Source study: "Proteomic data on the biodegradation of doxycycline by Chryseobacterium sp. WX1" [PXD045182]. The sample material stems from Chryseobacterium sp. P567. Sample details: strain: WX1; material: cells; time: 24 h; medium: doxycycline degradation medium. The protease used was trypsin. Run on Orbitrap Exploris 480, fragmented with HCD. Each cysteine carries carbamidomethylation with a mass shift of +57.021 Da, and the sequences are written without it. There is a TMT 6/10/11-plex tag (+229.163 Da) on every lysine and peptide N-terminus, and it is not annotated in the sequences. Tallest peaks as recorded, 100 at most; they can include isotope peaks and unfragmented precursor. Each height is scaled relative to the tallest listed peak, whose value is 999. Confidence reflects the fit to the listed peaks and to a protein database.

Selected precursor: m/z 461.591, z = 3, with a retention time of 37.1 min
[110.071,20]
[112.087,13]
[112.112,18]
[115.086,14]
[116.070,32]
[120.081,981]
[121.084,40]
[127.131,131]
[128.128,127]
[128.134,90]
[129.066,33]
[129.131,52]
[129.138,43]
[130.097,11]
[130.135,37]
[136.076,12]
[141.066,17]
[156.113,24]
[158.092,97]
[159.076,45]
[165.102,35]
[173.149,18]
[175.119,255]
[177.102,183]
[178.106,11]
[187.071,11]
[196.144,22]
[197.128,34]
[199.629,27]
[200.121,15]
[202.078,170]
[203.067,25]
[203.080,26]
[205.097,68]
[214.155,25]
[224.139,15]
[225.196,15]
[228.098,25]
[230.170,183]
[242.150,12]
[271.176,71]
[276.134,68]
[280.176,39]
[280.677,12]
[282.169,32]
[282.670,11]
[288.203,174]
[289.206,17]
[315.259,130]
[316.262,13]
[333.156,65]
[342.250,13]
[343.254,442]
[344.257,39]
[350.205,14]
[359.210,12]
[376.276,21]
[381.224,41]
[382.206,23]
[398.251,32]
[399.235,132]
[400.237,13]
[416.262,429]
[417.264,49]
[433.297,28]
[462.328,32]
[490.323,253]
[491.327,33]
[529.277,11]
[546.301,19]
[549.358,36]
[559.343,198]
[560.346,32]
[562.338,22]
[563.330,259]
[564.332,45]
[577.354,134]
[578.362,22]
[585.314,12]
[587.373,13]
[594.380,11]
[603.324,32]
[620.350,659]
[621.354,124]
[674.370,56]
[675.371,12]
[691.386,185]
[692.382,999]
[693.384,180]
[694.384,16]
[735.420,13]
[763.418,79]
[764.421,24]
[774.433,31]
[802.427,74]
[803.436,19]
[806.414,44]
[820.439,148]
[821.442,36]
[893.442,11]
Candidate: IFSDAGFQIR [confident]
Molecular formula: C61[13C]4H100N15[15N]O17
Calculated monoisotopic mass: 1381.7557 Da
Bonds covered: 9 of 9
From protein: 3-isopropylmalate dehydratase large subunit (leuC, A0AAD1DTY5)
Location: 390-399
Precursor neutral mass: 1381.751 Da
Order not shown by the fragments: none
Ions assigned:
692.382  b4
120.081  F immonium
620.350  y5
343.254  b1
416.262  y3
563.330  y4
175.119  y1
490.323  b2
559.343  b3-H2O
691.386  y6
230.170  cleaved tag
177.102  int(GF-CO)
693.384  b4 isotope
288.203  y2
820.439  b6
577.354  b3
399.235  y3-NH3
127.131  reporter
315.259  a1
128.128  reporter
621.354  y5 isotope
158.092  y1-NH3
128.134  reporter
763.418  b5
802.427  b6-H2O
271.176  y2-NH3
205.097  int(GF)
276.134  int(FQ)
333.156  int(GFQ)
674.370  b4-H2O
129.131  reporter
417.264  y3 isotope
564.332  y4 isotope
159.076  int(DA-CO)
806.414  y7
129.138  reporter
121.084  F immonium isotope
344.257  b1 isotope
130.135  reporter
549.358  a3
821.442  b6 isotope
491.327  b2 isotope
129.066  int(AG)
603.324  y5-NH3
560.346  b3-H2O isotope
282.169  y4++
398.251  y3-H2O
214.155  int(QI-CO)
203.067  int(SD)
764.421  b5 isotope
578.362  b3 isotope
803.436  b6-H2O isotope
546.301  y4-NH3
289.206  y2 isotope
694.384  b4 2nd isotope
200.121  y3-NH3++
400.237  y3-NH3 isotope
316.262  a1 isotope
735.420  a5
112.087  R-NH3 immonium
242.150  int(QI)
675.371  b4-H2O isotope
178.106  int(GF-CO) isotope
187.071  int(DA)
282.670  y4++ isotope
893.442  y8